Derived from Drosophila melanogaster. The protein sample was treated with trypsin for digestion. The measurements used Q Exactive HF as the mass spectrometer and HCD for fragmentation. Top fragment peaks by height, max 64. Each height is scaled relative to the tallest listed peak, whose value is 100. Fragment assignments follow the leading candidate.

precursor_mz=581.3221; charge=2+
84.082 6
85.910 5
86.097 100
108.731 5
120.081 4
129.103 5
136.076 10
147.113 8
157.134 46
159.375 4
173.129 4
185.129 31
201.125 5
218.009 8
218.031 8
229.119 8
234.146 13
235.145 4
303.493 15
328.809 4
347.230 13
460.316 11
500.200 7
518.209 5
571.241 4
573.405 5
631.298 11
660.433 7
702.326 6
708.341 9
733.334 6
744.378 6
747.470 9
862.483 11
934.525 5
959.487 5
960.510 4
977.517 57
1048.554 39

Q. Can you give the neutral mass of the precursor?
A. 1160.630 Da, the result of (m/z minus 1.00728) times 2.

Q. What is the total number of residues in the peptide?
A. A total of 11 residues.

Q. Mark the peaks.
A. 147.113: y1 +K, 234.146: y2 +S, 347.230: y3 +L, 460.316: y4 +L, 573.405: y5 +L, 660.433: y6 +S, 747.470: y7 +S, 862.483: y8 +D, 977.517: y9 +D, 1048.554: y10 +A, 185.129: b2 +LA, 702.326: b7, 129.103: y1-H2O, 571.241: b6-H2O, 157.134: a2, 173.129: internal SL-CO, 201.125: internal SL, 84.082: imm(K-NH3), 86.097: imm(L/I)

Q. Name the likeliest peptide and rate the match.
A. LADDSSLLLSK
Confidence: 99%

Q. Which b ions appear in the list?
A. b2 and b7.